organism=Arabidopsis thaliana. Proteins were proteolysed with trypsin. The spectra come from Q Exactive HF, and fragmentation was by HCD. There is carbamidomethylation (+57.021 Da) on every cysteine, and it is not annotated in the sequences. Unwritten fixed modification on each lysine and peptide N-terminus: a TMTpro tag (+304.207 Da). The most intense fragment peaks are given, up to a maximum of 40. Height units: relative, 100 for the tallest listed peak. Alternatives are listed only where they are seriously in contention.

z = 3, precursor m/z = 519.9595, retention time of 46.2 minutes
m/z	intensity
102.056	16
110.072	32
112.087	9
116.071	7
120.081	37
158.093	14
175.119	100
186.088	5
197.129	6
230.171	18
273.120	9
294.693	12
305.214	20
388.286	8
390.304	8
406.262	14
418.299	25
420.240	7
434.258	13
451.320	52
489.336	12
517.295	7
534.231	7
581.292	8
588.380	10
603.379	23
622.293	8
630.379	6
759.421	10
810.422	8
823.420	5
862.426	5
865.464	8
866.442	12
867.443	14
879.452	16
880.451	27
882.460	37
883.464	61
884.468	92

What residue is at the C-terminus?
Lysine, K.

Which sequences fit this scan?
* EM[+15.9949]LEFHK (confidence 85%)
* EM[+15.9949]IEFHK (confidence 10%)
The I/L forms fit the peaks equally well.

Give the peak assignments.
immonium E at 102.056; immonium H at 110.072; immonium F at 120.081; y2 2+ at 294.693; tag ion at 305.214; a1 at 406.262; b1 at 434.258; y1 at 451.320; b2-CH4SO at 517.295; b2 at 581.292; y2 at 588.380; b3-CH4SO at 630.379; b4-CH4SO at 759.421; b4 at 823.420

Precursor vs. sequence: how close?
The expected m/z is 519.9579, making the error +3.1 ppm.

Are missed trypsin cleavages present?
The peptide contains none.

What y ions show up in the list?
y1 and y2.